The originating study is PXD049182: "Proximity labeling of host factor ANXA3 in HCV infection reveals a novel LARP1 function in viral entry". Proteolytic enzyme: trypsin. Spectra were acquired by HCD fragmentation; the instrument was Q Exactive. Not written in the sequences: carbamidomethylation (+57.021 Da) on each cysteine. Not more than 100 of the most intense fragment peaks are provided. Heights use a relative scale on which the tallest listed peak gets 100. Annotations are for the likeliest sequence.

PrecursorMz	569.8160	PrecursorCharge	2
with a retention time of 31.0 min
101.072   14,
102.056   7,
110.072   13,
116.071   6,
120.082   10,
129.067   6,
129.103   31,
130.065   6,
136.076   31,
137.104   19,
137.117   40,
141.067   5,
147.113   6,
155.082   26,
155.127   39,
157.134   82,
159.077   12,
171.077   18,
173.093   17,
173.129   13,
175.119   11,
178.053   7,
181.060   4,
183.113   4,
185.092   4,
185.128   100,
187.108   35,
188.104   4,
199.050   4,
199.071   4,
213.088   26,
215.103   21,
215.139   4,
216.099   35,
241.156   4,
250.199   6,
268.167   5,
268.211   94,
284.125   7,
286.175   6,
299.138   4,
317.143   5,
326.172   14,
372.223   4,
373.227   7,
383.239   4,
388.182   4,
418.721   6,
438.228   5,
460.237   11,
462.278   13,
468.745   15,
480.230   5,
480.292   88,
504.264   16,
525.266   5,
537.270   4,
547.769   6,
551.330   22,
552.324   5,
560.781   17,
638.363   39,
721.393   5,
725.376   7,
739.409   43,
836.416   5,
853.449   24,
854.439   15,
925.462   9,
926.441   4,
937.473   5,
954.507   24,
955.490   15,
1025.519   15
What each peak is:
- 137.117: y1-18
- 141.067: SA-18 internal
- 155.082: AT-18 internal
- 155.127: y1
- 157.134: a2
- 159.077: SA internal
- 173.093: AT internal
- 185.092: PD-28 internal
- 185.128: b2
- 188.104: TN-28 internal
- 213.088: PD internal
- 216.099: TN internal
- 250.199: y2-18
- 268.167: b3-18
- 268.211: y2
- 284.125: APD internal
- 286.175: b3
- 299.138: TNT-18 internal
- 317.143: TNT internal
- 326.172: PDL internal
- 383.239: y3
- 388.182: ATNT internal
- 418.721: y8-17^2
- 462.278: y4-18
- 468.745: y9-18^2
- 480.292: y4
- 504.264: y10-18^2
- 551.330: y5
- 638.363: y6
- 721.393: y7-18
- 739.409: y7
- 836.416: y8-17
- 853.449: y8
- 937.473: y9-17
- 954.507: y9
Best candidate: LATNTSAPDLK(+8) - 99%
Modifications: a heavy SILAC label on K11
Calculated monoisotopic mass: 1137.6121 Da
Bond coverage: 9 of 10
Protein match: Microtubule-associated protein 4 (MAP4, P27816)